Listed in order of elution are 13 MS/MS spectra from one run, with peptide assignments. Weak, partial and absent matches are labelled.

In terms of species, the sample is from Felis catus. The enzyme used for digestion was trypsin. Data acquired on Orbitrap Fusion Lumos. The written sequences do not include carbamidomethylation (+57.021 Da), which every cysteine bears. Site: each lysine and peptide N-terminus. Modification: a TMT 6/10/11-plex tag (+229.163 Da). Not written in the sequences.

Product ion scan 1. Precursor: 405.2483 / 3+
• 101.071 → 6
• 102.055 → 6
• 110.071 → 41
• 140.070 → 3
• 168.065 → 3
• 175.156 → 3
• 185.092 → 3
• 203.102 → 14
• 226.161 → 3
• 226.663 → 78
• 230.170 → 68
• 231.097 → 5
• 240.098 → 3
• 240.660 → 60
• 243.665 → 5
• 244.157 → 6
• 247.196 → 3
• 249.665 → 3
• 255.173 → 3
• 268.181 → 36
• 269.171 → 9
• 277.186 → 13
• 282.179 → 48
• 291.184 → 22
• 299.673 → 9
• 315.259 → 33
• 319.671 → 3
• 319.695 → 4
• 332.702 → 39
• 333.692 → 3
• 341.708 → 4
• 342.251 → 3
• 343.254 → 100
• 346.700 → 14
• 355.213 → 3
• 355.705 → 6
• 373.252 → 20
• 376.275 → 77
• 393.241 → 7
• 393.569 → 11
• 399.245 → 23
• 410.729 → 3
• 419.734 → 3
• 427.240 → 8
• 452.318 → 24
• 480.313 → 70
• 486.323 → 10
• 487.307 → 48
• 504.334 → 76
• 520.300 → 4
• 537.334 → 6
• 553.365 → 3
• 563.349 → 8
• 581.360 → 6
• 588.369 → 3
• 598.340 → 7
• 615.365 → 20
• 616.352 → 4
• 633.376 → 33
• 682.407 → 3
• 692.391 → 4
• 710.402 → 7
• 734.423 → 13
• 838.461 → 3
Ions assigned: nothing assigned
Best match: unidentified
Precursor neutral mass: 1212.723 Da

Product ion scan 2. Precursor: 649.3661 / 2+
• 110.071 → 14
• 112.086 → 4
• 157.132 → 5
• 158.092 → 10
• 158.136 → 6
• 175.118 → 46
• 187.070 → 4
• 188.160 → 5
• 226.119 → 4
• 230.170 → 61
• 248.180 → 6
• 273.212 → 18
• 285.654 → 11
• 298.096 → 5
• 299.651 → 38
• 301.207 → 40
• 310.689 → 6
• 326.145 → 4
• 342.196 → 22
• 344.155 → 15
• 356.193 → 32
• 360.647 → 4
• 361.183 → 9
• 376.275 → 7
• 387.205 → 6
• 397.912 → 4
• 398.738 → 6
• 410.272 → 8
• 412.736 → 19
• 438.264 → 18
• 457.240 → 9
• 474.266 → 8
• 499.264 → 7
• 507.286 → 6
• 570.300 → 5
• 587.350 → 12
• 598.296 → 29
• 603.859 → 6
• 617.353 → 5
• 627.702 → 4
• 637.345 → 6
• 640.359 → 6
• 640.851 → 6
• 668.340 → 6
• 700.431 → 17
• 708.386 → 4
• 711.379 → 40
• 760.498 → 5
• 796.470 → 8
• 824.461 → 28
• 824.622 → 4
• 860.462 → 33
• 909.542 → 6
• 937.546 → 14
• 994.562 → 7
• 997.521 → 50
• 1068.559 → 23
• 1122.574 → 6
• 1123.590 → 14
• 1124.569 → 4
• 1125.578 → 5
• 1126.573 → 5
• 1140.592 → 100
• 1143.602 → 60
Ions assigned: 110.071 (Imm-H); 112.086 (Imm-R-NH3); 158.092 (y1-NH3); 175.118 (y1); 187.070 (GE internal); 230.170 (intact tag); 273.212 (a1); 298.096 (HC internal); 301.207 (b1); 344.155 (y3-NH3); 356.193 (b4^2+); 361.183 (y3); 387.205 (CLL internal); 410.272 (a2); 412.736 (b5^2+); 438.264 (b2); 457.240 (y4-NH3); 474.266 (y4); 499.264 (y8^2+); 570.300 (a3); 587.350 (y5); 598.296 (b3); 640.359 (prec-H2O^2+); 640.851 (prec-NH3^2+); 700.431 (y6); 711.379 (b4); 796.470 (a5); 824.461 (b5); 860.462 (y7); 937.546 (b6); 994.562 (b7); 997.521 (y8)
Best match: AHCLLLGER
Chance of being right: 99%
Lower-ranked matches: none
Formula: C53[13C]4H97N16[15N]O15S; Share of listed intensity explained: 60%; Backbone bonds with an ion: 8 of 8; Precursor neutral mass: 1296.718 Da

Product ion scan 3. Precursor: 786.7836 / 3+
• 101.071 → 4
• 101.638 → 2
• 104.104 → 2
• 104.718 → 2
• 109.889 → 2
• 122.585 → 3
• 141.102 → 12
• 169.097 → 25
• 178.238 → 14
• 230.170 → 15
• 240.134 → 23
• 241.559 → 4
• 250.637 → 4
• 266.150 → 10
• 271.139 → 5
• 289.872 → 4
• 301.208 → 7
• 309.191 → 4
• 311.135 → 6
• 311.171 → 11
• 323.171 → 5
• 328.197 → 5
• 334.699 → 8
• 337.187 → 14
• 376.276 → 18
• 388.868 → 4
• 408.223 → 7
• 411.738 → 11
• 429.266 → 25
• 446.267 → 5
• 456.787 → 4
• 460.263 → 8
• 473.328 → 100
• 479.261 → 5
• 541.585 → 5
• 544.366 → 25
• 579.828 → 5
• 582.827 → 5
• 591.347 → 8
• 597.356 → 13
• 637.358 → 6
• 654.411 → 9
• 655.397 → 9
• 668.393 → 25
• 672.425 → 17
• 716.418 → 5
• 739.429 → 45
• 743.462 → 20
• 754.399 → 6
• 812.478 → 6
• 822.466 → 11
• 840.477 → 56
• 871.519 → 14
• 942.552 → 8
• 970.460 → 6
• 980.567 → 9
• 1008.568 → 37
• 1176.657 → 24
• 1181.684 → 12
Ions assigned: 101.071 (Imm-Q); 141.102 (PA-CO internal); 169.097 (PA internal); 230.170 (intact tag); 240.134 (PAA internal); 266.150 (PAP internal); 271.139 (AAQ internal); 301.208 (b1); 311.171 (PAAA internal); 337.187 (PAPA internal); 376.276 (y1); 408.223 (PAPAA internal); 429.266 (b2); 473.328 (y2); 479.261 (PAPAAA internal); 544.366 (y3); 582.827 (y10-NH3^2+); 591.347 (y10^2+); 597.356 (b4); 654.411 (y4-H2O); 655.397 (y4-NH3); 668.393 (b5); 672.425 (y4); 739.429 (b6); 743.462 (y5); 812.478 (a7); 822.466 (b7-H2O); 840.477 (b7); 871.519 (y6); 942.552 (y7); 980.567 (a9); 1008.568 (b9); 1176.657 (b11); 1181.684 (y10)
Best match: AQPAAATPAPAPAAAQAQAPK isolated at M+1
Chance of being right: 99%
Lower-ranked matches: none
Formula: C99[13C]8H175N27[15N]2O30; Share of listed intensity explained: 83%; Backbone bonds with an ion: 15 of 20; Precursor neutral mass: 2357.329 Da (M+1 peak)

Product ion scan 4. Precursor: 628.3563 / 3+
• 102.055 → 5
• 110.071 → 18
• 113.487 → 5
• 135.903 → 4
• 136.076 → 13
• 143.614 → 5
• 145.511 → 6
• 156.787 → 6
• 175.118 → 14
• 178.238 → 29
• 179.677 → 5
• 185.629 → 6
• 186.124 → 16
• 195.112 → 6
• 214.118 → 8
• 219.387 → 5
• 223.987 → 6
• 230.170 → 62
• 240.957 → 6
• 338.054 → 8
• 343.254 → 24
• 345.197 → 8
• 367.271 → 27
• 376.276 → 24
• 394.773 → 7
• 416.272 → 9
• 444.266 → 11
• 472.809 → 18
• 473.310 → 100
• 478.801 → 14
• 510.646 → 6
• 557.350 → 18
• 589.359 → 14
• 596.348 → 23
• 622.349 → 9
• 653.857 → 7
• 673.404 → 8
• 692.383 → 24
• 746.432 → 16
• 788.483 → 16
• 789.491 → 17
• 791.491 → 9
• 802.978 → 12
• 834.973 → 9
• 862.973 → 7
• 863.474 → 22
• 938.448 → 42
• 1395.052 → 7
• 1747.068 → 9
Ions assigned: 230.170 (intact tag); 343.254 (b1); 367.271 (y2^2+); 376.276 (y1); 416.272 (y3-NH3^2+); 473.310 (y4^2+); 596.348 (y6^2+); 622.349 (prec-H2O^3+); 653.857 (y7^2+); 692.383 (b4); 938.448 (b6)
Best match: IFSN(deam)MDPDKK
Chance of being right: 99%
Lower-ranked matches: none
Formula: C76[13C]12H142N15[15N]3O24S; Share of listed intensity explained: 47%; Backbone bonds with an ion: 6 of 9; Precursor neutral mass: 1882.047 Da

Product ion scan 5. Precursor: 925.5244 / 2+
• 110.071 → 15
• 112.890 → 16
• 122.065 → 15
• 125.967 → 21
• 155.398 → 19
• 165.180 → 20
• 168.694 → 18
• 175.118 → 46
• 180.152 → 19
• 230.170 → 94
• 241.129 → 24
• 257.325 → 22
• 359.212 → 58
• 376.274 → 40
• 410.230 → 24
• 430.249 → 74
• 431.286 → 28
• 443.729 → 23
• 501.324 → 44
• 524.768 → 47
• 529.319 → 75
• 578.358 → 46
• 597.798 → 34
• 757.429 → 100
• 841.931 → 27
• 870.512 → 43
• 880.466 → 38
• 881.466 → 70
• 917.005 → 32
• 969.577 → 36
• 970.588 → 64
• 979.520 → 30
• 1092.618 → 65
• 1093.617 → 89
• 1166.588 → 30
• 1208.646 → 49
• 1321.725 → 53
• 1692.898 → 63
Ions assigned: 110.071 (Imm-H); 175.118 (y1); 230.170 (intact tag); 359.212 (b1); 430.249 (b2); 501.324 (a3); 529.319 (b3); 757.429 (b5); 870.512 (b6); 880.466 (y7); 881.466 (y7 iso1); 969.577 (b7); 970.588 (b7 iso1); 979.520 (y8); 1092.618 (y9); 1093.617 (y9 iso1)
Best match: EAVLDIVPTEIHQR isolated at M+1
Chance of being right: 99%
Lower-ranked matches: none
Formula: C79[13C]4H138N21[15N]O25; Share of listed intensity explained: 58%; Backbone bonds with an ion: 7 of 13; Precursor neutral mass: 1849.034 Da (M+1 peak)

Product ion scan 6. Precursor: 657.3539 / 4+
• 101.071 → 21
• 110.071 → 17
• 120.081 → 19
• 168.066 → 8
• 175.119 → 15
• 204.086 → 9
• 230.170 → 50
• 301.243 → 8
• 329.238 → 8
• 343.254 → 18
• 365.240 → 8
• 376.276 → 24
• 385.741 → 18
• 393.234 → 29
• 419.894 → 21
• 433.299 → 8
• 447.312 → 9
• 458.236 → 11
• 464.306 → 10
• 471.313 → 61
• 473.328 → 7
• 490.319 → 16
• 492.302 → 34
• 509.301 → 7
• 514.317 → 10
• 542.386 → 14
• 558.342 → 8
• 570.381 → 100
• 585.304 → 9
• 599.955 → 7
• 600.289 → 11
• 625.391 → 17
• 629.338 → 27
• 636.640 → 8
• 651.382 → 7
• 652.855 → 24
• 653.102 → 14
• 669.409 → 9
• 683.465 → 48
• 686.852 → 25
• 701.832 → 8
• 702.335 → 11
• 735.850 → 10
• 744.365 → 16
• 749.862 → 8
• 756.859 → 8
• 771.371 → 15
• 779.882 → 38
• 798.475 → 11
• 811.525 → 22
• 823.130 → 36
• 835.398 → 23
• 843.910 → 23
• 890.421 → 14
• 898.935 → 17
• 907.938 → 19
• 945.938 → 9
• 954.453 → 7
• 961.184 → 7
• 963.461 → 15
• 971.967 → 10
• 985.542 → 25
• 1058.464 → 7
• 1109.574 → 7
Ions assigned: 101.071 (Imm-Q); 175.119 (y1); 230.170 (intact tag); 343.254 (b1); 419.894 (y10^3+); 458.236 (y11^3+); 471.313 (b2); 542.386 (a3); 570.381 (b3); 585.304 (y9-NH3^2+); 629.338 (y10^2+); 683.465 (b4); 686.852 (y11^2+); 735.850 (y12-NH3^2+); 744.365 (y12^2+); 771.371 (y13-NH3^2+); 779.882 (y13^2+); 811.525 (b5); 835.398 (y14-NH3^2+); 843.910 (y14^2+); 898.935 (y15-H2O^2+); 907.938 (y15^2+); 963.461 (y16-NH3^2+); 971.967 (y16^2+)
Best match: IQVLQQQADDAEERAERLQR isolated at M+1
Chance of being right: 99%
Lower-ranked matches: none
Formula: C106[13C]4H186N35[15N]O38; Share of listed intensity explained: 55%; Backbone bonds with an ion: 11 of 19; Precursor neutral mass: 2625.386 Da (M+1 peak)

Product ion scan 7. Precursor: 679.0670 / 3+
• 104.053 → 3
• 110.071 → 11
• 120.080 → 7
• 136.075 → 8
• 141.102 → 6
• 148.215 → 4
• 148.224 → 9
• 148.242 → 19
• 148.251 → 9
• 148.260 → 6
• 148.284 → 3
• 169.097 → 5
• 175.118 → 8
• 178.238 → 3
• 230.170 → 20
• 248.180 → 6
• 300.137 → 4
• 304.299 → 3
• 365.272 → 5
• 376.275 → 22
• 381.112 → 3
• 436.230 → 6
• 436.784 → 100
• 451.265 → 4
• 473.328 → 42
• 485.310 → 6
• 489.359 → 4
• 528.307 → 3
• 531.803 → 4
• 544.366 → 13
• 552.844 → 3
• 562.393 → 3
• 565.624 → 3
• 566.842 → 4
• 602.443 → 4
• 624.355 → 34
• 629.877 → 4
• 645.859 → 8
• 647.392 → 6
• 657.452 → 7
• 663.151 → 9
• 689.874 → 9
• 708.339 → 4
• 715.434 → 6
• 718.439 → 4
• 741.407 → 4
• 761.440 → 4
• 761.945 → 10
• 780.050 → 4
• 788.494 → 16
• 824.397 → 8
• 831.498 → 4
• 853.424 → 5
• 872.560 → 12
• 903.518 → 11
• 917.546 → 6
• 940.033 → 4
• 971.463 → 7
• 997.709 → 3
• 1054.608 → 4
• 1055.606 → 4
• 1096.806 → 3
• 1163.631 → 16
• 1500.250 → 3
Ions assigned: 104.053 (Imm-M); 136.075 (Imm-Y); 141.102 (AP-CO internal); 169.097 (AP internal); 230.170 (intact tag); 376.275 (y1); 436.784 (b4^2+); 473.328 (y2); 485.310 (b5^2+); 544.366 (y3); 566.842 (b6^2+); 624.355 (b7^2+); 657.452 (y4); 689.874 (b8^2+); 788.494 (y5); 872.560 (b4); 903.518 (y6); 1163.631 (y8)
Best match: KGLDPYN(deam)MLAPK
Chance of being right: 99%
Lower-ranked matches: none
Formula: C85[13C]12H158N17[15N]3O24S; Share of listed intensity explained: 57%; Backbone bonds with an ion: 8 of 11; Precursor neutral mass: 2034.179 Da

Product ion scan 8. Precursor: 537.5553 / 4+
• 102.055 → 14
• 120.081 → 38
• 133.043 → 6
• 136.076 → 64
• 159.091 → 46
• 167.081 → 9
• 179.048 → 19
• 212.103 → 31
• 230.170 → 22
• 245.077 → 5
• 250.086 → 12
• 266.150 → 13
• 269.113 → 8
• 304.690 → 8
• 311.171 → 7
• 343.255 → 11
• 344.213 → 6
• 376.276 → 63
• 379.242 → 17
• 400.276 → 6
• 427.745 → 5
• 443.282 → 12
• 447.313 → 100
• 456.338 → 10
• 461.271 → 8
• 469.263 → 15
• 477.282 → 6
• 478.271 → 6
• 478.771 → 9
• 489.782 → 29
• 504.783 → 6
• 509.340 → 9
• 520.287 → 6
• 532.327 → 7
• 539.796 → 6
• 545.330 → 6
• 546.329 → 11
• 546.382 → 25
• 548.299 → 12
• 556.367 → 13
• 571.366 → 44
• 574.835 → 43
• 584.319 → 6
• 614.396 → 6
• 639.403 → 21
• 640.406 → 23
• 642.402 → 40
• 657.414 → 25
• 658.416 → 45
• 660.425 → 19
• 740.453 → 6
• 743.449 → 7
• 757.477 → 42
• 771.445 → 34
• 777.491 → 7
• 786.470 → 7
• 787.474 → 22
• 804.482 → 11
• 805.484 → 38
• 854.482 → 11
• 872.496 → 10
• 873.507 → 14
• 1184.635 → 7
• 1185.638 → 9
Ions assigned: 102.055 (Imm-E); 159.091 (Imm-W); 212.103 (PN internal); 230.170 (intact tag); 311.171 (PNV internal); 343.255 (b1); 376.276 (y1); 379.242 (y5^2+); 447.313 (y2); 456.338 (b2); 546.382 (y3); 571.366 (b3); 642.402 (b4); 660.425 (y4); 740.453 (y5-NH3); 743.449 (a5); 757.477 (y5); 771.445 (b5); 854.482 (b6-H2O); 872.496 (b6); 873.507 (b6 iso1); 1184.635 (b10-H2O); 1185.638 (b10-H2O iso1)
Best match: LIDAETTASAWPNVAK isolated at M+2
Chance of being right: 99%
Lower-ranked matches: none
Formula: C91[13C]8H159N21[15N]2O29; Share of listed intensity explained: 49%; Backbone bonds with an ion: 11 of 15; Precursor neutral mass: 2146.192 Da (M+2 peak)

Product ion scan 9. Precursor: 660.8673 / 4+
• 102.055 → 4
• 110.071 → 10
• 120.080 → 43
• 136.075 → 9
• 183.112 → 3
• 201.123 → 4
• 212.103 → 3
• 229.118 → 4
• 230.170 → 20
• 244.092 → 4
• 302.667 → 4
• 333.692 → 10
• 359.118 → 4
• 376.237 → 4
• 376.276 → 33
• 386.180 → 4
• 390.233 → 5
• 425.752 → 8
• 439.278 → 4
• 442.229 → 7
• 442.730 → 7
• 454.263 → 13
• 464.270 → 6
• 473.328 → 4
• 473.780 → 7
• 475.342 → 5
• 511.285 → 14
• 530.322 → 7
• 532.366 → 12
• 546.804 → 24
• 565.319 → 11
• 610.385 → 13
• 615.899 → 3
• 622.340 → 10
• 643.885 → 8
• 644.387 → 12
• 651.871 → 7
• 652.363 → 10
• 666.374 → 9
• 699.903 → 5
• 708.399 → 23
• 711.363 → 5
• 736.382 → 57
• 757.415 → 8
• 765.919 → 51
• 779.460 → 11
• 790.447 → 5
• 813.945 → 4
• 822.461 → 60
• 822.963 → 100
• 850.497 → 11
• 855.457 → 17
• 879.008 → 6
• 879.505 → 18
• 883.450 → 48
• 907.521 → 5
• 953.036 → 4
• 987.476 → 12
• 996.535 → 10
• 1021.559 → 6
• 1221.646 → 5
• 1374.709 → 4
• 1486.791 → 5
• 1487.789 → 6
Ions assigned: 102.055 (Imm-E); 120.080 (Imm-F); 201.123 (ID-CO internal); 229.118 (ID internal); 230.170 (intact tag); 244.092 (EN internal); 359.118 (DEN internal); 376.276 (y1); 464.270 (b2); 473.780 (y6^2+); 475.342 (y2); 530.322 (y7^2+); 532.366 (y3); 565.319 (b3); 622.340 (b4); 643.885 (y9^2+); 644.387 (y4-NH3); 708.399 (y10^2+); 736.382 (b5); 765.919 (y11^2+); 790.447 (y5); 813.945 (y12-NH3^2+); 822.461 (y12^2+); 822.963 (y12^2+ iso1); 855.457 (a6); 879.008 (y13^2+); 879.505 (y13^2+ iso1); 883.450 (b6); 996.535 (b7)
Best match: SFTGNFIIDENILREEGVK isolated at M+1
Chance of being right: 99%
Lower-ranked matches: none
Formula: C113[13C]8H193N27[15N]2O36; Share of listed intensity explained: 69%; Backbone bonds with an ion: 15 of 18; Precursor neutral mass: 2639.440 Da (M+1 peak)

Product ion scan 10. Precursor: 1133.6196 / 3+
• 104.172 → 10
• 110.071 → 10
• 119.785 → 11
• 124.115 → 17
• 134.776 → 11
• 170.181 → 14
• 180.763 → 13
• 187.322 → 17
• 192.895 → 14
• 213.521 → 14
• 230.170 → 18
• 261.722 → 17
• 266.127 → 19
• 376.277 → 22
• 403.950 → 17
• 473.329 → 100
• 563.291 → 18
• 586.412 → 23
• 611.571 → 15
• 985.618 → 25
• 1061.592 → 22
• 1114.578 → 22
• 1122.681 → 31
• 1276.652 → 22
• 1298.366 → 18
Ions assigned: 110.071 (Imm-H); 230.170 (intact tag); 266.127 (HQ internal); 376.277 (y1); 473.329 (y2); 586.412 (y3); 985.618 (y7); 1061.592 (y17^2+); 1122.681 (y8); 1276.652 (b9)
Best match: TLSQNM(ox)EQVPVVFEDVTLHQATVLPK isolated at M+1
Chance of being right: 60%
Lower-ranked matches: another sequence or form, 40%
Precursor neutral mass: 3397.837 Da (M+1 peak)

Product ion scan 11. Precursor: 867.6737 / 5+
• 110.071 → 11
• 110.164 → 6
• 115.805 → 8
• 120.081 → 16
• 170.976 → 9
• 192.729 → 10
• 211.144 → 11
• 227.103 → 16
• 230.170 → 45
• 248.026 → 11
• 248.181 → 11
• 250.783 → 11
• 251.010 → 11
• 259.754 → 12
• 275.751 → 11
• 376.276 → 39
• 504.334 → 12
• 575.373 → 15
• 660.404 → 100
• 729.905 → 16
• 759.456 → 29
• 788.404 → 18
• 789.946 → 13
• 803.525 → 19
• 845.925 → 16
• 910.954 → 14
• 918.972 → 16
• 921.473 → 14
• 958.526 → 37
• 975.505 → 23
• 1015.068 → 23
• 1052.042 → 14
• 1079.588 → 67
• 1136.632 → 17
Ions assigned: 227.103 (PE internal); 230.170 (intact tag); 376.276 (y1); 504.334 (y2); 575.373 (y3); 660.404 (b7^2+); 759.456 (b9^2+); 918.972 (y11^2+); 921.473 (y6); 958.526 (b13^2+); 975.505 (y12^2+); 1015.068 (b14^2+); 1079.588 (b15^2+)
Best match: VYVEELKPTPEGDLEILLQKWEN(deam)GECAQK isolated at M+1
Chance of being right: 85%
Lower-ranked matches: another sequence or form, 15%
Formula: C184[13C]16H318N40[15N]4O59S; Share of listed intensity explained: 62%; Backbone bonds with an ion: 11 of 28; Precursor neutral mass: 4333.332 Da (M+1 peak)

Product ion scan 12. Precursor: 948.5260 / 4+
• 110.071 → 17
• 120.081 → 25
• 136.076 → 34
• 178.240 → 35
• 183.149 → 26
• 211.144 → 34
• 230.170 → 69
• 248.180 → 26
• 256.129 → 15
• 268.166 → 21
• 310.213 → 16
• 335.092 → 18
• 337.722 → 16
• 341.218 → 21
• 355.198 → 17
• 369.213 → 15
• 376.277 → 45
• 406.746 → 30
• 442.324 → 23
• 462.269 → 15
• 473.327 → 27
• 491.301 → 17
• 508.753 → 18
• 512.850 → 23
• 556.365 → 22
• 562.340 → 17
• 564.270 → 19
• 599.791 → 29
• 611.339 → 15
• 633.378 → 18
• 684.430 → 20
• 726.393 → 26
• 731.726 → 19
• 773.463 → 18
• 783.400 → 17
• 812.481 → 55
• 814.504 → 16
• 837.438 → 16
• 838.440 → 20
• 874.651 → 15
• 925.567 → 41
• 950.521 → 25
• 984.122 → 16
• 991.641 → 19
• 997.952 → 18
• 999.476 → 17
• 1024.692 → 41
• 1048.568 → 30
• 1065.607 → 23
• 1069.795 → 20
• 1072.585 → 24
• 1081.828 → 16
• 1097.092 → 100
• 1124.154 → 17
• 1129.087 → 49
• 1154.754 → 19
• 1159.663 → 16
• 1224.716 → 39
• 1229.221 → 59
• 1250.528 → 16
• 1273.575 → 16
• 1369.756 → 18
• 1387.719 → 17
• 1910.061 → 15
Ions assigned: 120.081 (Imm-F); 136.076 (Imm-Y); 230.170 (intact tag); 310.213 (PLV internal); 442.324 (b2); 462.269 (y4); 556.365 (b3); 684.430 (b4); 812.481 (b5); 925.567 (b6); 1097.092 (y17-CH4SO^2+); 1129.087 (y17^2+); 1224.716 (b9); 1250.528 (y10)
Best match: LVNQQLLADPLVPPQLTIKDFYM(ox)TDSISR isolated at M+1
Chance of being right: 90%
Lower-ranked matches: none
Formula: C166[13C]8H283N39[15N]2O50S; Share of listed intensity explained: 32%; Backbone bonds with an ion: 9 of 28; Precursor neutral mass: 3790.075 Da (M+1 peak)

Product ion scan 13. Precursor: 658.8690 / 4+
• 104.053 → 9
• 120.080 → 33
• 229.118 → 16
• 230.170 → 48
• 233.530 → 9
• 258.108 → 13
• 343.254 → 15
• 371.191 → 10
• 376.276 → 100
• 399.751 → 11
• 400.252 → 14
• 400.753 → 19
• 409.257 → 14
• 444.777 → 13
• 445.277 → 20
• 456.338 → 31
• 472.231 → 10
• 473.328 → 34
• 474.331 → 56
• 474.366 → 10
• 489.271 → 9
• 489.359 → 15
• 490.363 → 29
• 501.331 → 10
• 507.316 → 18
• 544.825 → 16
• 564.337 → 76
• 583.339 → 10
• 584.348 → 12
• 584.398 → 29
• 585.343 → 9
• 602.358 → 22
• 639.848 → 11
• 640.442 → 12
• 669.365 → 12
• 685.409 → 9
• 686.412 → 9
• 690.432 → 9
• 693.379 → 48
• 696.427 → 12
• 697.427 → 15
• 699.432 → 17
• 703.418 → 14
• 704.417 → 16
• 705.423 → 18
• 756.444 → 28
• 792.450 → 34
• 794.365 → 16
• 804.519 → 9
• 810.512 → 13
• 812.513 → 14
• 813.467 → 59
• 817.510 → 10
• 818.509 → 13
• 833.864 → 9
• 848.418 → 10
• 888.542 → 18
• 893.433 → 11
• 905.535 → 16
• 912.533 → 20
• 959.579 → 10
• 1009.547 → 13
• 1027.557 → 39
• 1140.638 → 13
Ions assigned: 104.053 (Imm-M); 229.118 (DI internal); 230.170 (intact tag); 258.108 (QE internal); 343.254 (b1); 371.191 (LQE internal); 376.276 (y1); 456.338 (b2); 507.316 (y2); 564.337 (y3); 584.398 (b3); 693.379 (y4); 756.444 (b5); 792.450 (y5); 813.467 (b6); 905.535 (y6); 912.533 (b7); 1009.547 (b8-H2O); 1027.557 (b8); 1140.638 (b9)
Best match: IIQGDGVDINTLQEIVEGMK isolated at M+2
Chance of being right: 99%
Lower-ranked matches: none
Formula: C109[13C]8H198N26[15N]2O37S; Share of listed intensity explained: 49%; Backbone bonds with an ion: 14 of 19; Precursor neutral mass: 2631.447 Da (M+2 peak)